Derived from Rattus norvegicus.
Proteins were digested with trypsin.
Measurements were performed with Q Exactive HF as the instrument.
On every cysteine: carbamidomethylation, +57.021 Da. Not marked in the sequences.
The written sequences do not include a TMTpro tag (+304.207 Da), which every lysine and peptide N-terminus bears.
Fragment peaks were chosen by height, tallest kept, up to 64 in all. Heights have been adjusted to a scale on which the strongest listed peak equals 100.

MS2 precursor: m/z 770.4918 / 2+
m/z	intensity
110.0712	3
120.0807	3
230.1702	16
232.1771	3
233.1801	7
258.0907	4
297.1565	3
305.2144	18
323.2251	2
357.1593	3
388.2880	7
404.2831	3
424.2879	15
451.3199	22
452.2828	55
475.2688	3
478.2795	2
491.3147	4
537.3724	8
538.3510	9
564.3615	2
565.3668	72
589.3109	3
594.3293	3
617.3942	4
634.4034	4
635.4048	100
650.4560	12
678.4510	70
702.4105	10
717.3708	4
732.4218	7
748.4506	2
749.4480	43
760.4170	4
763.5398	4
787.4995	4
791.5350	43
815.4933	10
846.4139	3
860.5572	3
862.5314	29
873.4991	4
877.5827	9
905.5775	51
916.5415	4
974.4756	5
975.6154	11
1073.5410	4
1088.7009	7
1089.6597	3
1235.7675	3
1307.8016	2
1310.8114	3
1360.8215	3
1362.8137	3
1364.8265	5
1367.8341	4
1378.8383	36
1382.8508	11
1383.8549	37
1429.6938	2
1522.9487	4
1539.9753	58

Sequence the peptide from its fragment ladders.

The precursor m/z of 770.4918 at charge 2+ translates to a neutral mass of 1538.969 Da.

The y-ion series, read from the C-terminus, with a start of 19.018 (water plus a proton):
y1 451.3199: +432.3021 = K(+304.21)
y2 538.3510: +87.0311 = S
y3 635.4048: +97.0538 = P
y4 749.4480: +114.0432 = N
y5 862.5314: +113.0834 = L/I
y6 975.6154: +113.0840 = L/I
y7 1088.7009: +113.0855 = L/I
Gap from the last y ion to MH+: 451.28 = F with the terminal +304.21

b ions, from the N-terminus, starting at a proton (1.007):
b1 452.2828: +451.2755 = F with the terminal +304.21
b2 565.3668: +113.0840 = L/I
b3 678.4510: +113.0842 = L/I
b4 791.5350: +113.0840 = L/I
b5 905.5775: +114.0425 = N
b7 1089.6597: +184.0822 = maybe P + S; order not shown
Remainder from the last b ion to MH+ minus water: 432.31 = K(+304.21)

The spectrum matches FLILNPSK, whose calculated mass is 1538.968 Da. Telling L from I takes more than these masses.

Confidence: confident, 99%
Fragment matches: 120.0807 Imm-F; 305.2144 cleaved tag; 424.2879 a1; 451.3199 y1; 452.2828 b1; 537.3724 a2; 538.3510 y2; 565.3668 b2; 617.3942 y3-H2O; 635.4048 y3; 650.4560 a3; 678.4510 b3; 732.4218 y4-NH3; 749.4480 y4; 763.5398 a4; 791.5350 b4; 862.5314 y5; 877.5827 a5; 905.5775 b5; 975.6154 y6; 1088.7009 y7; 1089.6597 b7; 1539.9753 parent